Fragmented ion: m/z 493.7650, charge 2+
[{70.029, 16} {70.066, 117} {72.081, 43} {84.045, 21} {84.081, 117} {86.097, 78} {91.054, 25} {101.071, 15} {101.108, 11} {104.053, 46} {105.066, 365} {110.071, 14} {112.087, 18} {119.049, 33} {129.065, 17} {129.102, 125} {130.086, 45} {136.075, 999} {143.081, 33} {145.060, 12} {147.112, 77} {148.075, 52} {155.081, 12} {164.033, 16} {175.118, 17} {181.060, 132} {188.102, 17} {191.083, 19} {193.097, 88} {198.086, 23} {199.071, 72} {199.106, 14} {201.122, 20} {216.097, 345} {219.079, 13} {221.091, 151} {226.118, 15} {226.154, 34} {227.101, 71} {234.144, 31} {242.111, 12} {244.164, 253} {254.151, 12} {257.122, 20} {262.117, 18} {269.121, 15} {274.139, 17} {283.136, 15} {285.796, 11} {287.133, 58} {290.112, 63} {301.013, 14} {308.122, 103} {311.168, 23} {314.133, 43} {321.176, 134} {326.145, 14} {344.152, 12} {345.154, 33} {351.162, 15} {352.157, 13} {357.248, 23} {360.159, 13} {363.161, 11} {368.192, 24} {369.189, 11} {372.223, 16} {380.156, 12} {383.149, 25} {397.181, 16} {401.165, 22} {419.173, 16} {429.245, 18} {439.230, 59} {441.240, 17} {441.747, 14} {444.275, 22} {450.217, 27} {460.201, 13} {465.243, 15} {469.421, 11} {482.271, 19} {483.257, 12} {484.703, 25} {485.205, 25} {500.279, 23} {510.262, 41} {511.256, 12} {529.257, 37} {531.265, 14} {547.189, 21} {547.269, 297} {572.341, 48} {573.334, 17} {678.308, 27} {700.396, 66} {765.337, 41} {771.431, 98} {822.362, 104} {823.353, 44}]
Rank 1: SQAGAGASLPK
Estimated probability: 99%
Chemical formula: C41H71N13O15; Calculated monoisotopic mass: 985.5193 Da; Precursor mass error: -3.9 ppm; Protein's organism: Nitrospira moscoviensis
Ions assigned: imm(P) = 70.066, imm(Q-NH3) = 84.045, imm(K-NH3) = 84.081, imm(L/I) = 86.097, imm(Q) = 101.071, imm(K) = 101.108, y1-H2O+ = 129.102, y1-NH3+ = 130.086, y1+ = 147.112, a2+ = 188.102, b2-H2O+ = 198.086, b2-NH3+ = 199.071, b2+ = 216.097, y2-H2O+ = 226.154, y2+ = 244.164, int. QAG = 257.122, b3-H2O+ = 269.121, b3+ = 287.133, b4-H2O+ = 326.145, b4+ = 344.152, y3+ = 357.248, b5-H2O+ = 397.181, y10-H2O++ = 441.240, y4+ = 444.275, y6+ = 572.341, y8+ = 700.396, y9+ = 771.431
Further peaks fit a co-eluting peptide: YGSMPESSK/2 at m/z 493.22, with b2+ = 221.091, y2+ = 234.144, b3+ = 308.122, y3+ = 321.176, y4+ = 450.217, y5+ = 547.269, y6+ = 678.308, y7+ = 765.337, y8+ = 822.362

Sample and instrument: The sample material stems from Nitrospira moscoviensis. Sample details: run type: fraction series; strain: M-1; genome: NZ_CP011801.1; material: cells; medium: NOB mineral salts medium with nitrite; setting: membrane bioreactor, steady state; extract: soluble protein fraction, high pH reversed-phase fractionated; fraction: high pH fraction 2. The enzyme used for digestion was trypsin. For these measurements the instrument was Q Exactive.